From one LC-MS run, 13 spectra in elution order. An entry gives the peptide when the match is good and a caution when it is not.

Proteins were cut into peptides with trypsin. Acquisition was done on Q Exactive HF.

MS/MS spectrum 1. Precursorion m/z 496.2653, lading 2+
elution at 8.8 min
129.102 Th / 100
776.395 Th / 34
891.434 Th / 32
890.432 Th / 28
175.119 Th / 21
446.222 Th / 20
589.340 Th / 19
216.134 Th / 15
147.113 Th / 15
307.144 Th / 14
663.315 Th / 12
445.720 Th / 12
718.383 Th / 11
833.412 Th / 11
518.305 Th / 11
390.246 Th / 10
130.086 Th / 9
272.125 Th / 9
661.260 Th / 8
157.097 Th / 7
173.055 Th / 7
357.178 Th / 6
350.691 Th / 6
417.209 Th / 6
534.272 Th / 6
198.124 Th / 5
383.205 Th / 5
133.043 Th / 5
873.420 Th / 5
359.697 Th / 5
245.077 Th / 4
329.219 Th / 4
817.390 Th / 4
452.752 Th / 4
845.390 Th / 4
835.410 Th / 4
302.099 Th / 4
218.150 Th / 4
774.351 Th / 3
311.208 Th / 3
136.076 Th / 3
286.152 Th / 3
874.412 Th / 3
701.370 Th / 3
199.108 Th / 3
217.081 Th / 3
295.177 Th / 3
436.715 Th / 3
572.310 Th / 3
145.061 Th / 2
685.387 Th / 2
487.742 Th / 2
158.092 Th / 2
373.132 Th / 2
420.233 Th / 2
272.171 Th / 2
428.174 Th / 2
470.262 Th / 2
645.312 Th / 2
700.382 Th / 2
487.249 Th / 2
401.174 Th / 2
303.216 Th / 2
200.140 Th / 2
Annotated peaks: 147.113 y1; 307.144 y2; 420.233 y3; 534.272 y4; 663.315 y5; 776.395 y6; 452.752 y7++; 216.134 b2; 329.219 b3; 572.310 b5; 685.387 b6; 129.102 y1-H2O; 130.086 y1-NH3; 645.312 y5-H2O; 198.124 b2-H2O; 199.108 b2-NH3; 311.208 b3-H2O; 357.178 int(LEN); 470.262 int(LENL); 133.043 immonium C(cam)
Candidate peptides:
1. SKLENLC(cam)K, confident
Formula: C41H74N12O14S
Calculated monoisotopic mass: 990.5168 Da
Cleavages seen: 7 of 7

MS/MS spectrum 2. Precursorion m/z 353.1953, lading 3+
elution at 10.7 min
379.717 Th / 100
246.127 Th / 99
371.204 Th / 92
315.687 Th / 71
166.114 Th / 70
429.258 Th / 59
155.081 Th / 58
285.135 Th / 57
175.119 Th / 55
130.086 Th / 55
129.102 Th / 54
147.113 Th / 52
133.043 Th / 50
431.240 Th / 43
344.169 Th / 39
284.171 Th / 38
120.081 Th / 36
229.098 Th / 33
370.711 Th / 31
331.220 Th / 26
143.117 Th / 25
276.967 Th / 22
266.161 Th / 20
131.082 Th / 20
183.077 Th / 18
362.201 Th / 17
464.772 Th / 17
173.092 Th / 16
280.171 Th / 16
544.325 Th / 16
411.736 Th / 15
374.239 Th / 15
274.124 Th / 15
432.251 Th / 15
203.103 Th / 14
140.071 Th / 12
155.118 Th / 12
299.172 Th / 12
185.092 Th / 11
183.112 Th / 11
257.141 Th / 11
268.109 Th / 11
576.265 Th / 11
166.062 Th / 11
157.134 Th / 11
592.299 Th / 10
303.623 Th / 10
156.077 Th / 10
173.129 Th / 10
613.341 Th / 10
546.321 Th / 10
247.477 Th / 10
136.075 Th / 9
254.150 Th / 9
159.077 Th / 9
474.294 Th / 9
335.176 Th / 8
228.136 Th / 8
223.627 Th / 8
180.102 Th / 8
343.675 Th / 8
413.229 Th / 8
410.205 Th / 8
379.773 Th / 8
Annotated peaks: none
Candidate peptides: none found

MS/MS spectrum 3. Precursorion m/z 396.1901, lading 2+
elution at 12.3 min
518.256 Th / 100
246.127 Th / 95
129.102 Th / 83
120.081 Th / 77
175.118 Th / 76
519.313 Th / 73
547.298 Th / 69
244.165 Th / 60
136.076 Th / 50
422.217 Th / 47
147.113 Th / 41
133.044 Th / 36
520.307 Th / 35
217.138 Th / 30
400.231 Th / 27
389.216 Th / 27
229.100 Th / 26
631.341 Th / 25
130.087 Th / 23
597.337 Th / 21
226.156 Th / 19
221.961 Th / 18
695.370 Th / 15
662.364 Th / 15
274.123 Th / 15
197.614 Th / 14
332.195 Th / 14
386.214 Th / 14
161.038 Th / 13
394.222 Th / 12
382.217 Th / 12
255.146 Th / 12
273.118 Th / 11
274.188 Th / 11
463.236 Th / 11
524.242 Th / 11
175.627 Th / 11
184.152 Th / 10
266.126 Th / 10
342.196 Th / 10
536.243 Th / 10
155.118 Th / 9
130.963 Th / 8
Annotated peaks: none
Candidate peptides: no reliable match

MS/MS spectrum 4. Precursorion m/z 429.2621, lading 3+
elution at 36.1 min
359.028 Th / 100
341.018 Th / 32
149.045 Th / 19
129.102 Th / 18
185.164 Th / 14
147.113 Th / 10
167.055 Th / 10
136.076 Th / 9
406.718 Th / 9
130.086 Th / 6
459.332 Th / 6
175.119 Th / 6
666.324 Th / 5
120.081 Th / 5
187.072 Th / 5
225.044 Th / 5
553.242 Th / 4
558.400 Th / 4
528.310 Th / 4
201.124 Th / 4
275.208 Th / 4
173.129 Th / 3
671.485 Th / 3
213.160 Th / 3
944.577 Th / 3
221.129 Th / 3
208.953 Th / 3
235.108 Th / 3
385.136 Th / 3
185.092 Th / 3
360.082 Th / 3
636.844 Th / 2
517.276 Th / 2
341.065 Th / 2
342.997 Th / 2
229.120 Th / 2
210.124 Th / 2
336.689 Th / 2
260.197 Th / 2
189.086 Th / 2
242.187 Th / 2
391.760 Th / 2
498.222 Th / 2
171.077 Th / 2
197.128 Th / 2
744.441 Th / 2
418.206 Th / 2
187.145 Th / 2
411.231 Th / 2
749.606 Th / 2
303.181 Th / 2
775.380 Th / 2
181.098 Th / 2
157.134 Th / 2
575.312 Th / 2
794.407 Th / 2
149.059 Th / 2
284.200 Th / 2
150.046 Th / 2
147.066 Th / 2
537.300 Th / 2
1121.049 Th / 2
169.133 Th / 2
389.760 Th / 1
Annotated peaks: 147.113 y1; 275.208 y2; 459.332 y4; 558.400 y5; 671.485 y6; 944.577 y9; 213.160 b2; 129.102 y1-H2O; 130.086 y1-NH3; 391.760 y7-H2O++; 528.310 y10-H2O++; 411.231 b4-H2O; 185.164 a2
Candidate peptides:
1. LVESGELVAIKK, probable
Formula: C58H104N14O18
Calculated monoisotopic mass: 1284.7653 Da
Cleavages seen: 7 of 11

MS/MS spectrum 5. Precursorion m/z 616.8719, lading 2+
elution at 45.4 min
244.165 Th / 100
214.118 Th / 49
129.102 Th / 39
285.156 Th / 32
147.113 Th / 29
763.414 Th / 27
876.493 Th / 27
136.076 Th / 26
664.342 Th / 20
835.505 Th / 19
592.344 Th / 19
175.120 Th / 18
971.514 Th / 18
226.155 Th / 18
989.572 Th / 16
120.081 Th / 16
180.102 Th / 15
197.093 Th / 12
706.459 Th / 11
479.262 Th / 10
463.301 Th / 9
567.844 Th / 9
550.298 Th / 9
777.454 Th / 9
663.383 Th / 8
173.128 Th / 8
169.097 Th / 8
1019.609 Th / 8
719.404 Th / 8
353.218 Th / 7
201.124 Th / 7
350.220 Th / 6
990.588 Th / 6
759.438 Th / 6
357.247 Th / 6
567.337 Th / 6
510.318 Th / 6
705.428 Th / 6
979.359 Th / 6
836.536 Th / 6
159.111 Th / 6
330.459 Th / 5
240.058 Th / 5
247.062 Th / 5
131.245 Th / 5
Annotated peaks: 147.113 y1; 244.165 y2; 567.337 y10++; 350.220 b3; 463.301 b4; 592.344 b5; 705.428 b6; 353.218 b6++; 989.572 b9; 129.102 y1-H2O; 226.155 y2-H2O; 285.156 int(VGQ)
Candidate peptides:
1. VHIIELVGQPK, probable
Formula: C57H97N15O15
Calculated monoisotopic mass: 1231.7289 Da
Cleavages seen: 7 of 10

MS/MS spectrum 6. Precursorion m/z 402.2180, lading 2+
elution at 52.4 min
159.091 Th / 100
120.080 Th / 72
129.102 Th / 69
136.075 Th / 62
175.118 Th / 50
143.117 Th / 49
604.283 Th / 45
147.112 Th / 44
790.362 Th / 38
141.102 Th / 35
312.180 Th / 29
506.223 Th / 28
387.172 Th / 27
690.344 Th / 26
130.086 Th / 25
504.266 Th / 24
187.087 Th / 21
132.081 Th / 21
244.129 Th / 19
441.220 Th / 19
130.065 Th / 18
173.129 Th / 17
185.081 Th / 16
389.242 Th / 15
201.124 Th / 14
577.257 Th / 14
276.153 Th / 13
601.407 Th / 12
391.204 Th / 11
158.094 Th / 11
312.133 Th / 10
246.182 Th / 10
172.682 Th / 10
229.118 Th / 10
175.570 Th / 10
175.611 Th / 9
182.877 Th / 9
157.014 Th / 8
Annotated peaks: none
Candidate peptides: not identified

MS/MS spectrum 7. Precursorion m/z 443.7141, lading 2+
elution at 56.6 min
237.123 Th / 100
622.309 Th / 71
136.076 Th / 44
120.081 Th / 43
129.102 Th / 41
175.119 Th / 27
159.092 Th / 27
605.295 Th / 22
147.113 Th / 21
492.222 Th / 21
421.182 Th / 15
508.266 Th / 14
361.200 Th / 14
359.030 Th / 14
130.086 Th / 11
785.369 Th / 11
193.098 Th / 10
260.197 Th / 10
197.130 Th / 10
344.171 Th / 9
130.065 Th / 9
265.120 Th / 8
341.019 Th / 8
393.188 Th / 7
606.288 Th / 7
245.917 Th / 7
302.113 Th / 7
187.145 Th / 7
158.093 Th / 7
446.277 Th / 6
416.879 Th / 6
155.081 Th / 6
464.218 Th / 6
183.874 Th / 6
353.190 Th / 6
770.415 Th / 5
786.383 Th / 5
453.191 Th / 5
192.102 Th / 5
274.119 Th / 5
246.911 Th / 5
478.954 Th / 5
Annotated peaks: none
Candidate peptides: no confident match

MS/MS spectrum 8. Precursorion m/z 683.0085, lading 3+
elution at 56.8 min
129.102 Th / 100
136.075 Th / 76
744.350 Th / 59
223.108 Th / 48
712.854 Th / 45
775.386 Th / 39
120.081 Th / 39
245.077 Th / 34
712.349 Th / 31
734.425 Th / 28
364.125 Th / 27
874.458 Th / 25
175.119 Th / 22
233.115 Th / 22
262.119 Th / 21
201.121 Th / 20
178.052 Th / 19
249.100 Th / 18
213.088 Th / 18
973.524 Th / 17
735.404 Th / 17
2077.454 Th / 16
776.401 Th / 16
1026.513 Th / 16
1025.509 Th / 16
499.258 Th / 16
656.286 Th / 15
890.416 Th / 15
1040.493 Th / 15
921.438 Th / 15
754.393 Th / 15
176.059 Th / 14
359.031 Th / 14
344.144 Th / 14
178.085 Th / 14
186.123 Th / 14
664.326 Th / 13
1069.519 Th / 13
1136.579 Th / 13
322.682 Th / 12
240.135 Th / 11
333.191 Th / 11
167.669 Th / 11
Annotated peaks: none
Candidate peptides: unidentified

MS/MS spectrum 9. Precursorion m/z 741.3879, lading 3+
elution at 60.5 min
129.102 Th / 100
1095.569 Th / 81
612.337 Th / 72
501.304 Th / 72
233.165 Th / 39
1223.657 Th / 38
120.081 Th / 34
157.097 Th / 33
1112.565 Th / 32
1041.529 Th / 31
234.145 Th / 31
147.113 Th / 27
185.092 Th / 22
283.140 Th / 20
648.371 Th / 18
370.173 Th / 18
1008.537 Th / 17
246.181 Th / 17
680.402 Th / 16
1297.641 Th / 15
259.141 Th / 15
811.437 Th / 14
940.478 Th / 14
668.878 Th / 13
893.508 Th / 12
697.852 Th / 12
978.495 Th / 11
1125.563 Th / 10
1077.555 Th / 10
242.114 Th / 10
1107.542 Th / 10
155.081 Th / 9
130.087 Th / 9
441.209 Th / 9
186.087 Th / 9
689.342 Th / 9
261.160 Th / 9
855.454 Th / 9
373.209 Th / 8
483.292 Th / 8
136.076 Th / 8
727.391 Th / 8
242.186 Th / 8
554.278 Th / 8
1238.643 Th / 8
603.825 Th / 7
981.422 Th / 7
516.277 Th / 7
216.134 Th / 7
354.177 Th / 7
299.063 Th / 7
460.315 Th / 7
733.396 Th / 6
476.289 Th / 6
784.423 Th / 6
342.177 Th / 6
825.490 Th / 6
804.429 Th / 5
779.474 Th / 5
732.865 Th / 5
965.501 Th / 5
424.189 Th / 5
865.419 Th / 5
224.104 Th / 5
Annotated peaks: none
Candidate peptides: no confident match

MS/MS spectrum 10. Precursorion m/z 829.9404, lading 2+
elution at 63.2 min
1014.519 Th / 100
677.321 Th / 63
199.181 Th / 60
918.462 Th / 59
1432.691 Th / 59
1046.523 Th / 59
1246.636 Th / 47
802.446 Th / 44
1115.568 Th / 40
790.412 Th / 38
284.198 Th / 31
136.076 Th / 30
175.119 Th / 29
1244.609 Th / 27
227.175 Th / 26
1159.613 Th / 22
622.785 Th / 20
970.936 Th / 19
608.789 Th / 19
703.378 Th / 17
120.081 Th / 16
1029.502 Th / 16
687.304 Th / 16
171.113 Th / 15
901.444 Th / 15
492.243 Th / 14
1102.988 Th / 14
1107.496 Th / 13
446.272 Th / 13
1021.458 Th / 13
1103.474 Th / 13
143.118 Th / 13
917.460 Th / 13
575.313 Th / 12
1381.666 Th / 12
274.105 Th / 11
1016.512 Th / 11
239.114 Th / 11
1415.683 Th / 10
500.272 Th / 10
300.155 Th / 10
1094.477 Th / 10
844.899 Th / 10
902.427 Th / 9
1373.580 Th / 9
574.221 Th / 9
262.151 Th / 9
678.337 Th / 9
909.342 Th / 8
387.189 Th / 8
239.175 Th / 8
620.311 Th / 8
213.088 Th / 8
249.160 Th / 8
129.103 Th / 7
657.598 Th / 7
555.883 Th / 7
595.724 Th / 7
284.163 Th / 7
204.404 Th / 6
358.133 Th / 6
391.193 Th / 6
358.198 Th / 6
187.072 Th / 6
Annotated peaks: 175.119 y1; 262.151 y2; 492.243 y4; 678.337 y6; 1159.613 y10; 1246.636 y11; 300.155 b3; 500.272 b5; 575.313 b11-H2O++
Candidate peptides:
1. EVALSDPRLVSETSR, possible

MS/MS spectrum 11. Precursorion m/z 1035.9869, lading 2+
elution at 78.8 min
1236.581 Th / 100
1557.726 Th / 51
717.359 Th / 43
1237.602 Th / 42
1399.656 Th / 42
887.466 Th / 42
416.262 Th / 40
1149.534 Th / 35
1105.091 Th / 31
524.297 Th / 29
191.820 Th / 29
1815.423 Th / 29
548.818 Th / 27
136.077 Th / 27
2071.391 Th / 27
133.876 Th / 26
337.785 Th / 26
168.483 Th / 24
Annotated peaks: none
Candidate peptides: none found

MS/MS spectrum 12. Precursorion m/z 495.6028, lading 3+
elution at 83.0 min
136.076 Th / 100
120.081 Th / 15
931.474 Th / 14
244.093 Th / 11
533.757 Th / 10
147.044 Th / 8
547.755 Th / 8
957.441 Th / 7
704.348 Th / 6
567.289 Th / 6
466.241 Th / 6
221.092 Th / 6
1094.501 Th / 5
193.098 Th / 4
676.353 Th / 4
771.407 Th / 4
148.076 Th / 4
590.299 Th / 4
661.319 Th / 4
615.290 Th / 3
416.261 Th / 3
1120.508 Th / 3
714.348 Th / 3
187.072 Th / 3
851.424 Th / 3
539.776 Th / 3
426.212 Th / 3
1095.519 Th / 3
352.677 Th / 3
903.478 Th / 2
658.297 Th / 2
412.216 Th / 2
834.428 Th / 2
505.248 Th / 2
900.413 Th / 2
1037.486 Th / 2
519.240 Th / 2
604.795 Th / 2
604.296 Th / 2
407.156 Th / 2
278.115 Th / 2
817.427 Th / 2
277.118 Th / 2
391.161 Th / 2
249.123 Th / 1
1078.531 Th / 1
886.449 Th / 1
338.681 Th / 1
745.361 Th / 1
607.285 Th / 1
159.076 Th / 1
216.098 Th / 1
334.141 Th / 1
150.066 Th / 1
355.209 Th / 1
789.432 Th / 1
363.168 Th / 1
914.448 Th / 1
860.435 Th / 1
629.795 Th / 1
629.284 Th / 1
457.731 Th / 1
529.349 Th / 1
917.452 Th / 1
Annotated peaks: 416.261 y4; 529.349 y5; 658.297 b5
Candidate peptides:
1. ERWDALNALAIGR, possible

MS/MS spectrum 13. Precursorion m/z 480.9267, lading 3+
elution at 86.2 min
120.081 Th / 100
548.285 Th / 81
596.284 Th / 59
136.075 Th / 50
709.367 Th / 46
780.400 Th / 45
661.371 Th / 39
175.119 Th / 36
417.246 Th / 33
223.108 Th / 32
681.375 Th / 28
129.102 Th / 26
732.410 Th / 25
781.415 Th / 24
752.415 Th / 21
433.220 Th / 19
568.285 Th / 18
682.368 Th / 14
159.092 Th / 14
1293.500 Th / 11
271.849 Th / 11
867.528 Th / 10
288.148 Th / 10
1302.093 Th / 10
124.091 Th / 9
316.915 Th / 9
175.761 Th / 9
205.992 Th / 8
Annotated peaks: 175.119 y1; 417.246 y3; 548.285 y4; 661.371 y5; 732.410 y6; 433.220 b3; 596.284 b4; 709.367 b5; 780.400 b6; 568.285 a4; 681.375 a5; 752.415 a6; 120.081 immonium F; 136.075 immonium Y
Candidate peptides:
1. REFYIAIMLER, confident
Formula: C66H105N17O17S
Calculated monoisotopic mass: 1439.7595 Da
Cleavages seen: 7 of 10